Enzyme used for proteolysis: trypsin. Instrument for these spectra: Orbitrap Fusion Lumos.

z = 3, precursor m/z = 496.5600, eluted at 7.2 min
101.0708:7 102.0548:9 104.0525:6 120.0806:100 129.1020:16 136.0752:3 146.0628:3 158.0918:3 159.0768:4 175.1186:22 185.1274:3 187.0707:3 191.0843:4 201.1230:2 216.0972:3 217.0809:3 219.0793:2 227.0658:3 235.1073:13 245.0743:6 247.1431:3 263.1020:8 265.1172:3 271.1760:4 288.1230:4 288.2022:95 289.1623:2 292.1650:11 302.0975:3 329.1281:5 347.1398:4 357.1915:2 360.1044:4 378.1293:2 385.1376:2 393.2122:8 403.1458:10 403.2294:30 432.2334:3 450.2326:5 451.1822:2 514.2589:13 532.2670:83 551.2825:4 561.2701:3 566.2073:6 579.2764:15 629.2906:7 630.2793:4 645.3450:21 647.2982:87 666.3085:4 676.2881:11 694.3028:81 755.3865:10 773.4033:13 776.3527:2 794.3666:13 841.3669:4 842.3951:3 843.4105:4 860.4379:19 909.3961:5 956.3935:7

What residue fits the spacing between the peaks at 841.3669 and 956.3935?
The residue mass of aspartate (D) is 115.0269, which matches the gap of 115.0266.

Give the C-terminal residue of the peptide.
Arginine, i.e. R.

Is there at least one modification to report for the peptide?
No modifications to list.

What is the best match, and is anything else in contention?
#1 KYTGEDFDEDLR - confident, 99%

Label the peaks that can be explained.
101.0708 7 ?
102.0548 9 immonium E
104.0525 6 ?
120.0806 100 immonium F
129.1020 16 ?
136.0752 3 immonium Y
146.0628 3 ?
158.0918 3 y1-17
159.0768 4 TG internal
175.1186 22 y1
185.1274 3 ?
187.0707 3 GE internal
191.0843 4 ?
201.1230 2 ?
216.0972 3 ?
217.0809 3 ED-28 internal
219.0793 2 ?
227.0658 3 ED-18 internal
235.1073 13 DF-28 internal
245.0743 6 ED internal
247.1431 3 ?
263.1020 8 DF internal
265.1172 3 YT internal
271.1760 4 y2-17
288.1230 4 ?
288.2022 95 y2
289.1623 2 ?
292.1650 11 b2
302.0975 3 GED internal
329.1281 5 ?
347.1398 4 ?
357.1915 2 ?
360.1044 4 DED internal
378.1293 2 DFD internal
385.1376 2 ?
393.2122 8 b3
403.1458 10 TGED internal
403.2294 30 y3
432.2334 3 ?
450.2326 5 b4
451.1822 2 YTGE internal
514.2589 13 y4-18
532.2670 83 y4
551.2825 4 a5
561.2701 3 b5-18
566.2073 6 ?
579.2764 15 b5
629.2906 7 y5-18
630.2793 4 ?
645.3450 21 ?
647.2982 87 y5
666.3085 4 a6
676.2881 11 b6-18
694.3028 81 b6
755.3865 10 ?
773.4033 13 ?
776.3527 2 y6-18
794.3666 13 y6
841.3669 4 b7
842.3951 3 ?
843.4105 4 ?
860.4379 19 ?
909.3961 5 y7
956.3935 7 b8

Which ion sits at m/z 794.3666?
At m/z 794.3666 the ion is y6, which denotes the last 6 residues (FDEDLR), charge 1+.

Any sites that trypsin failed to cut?
Missed cleavage count: 1; located after K1.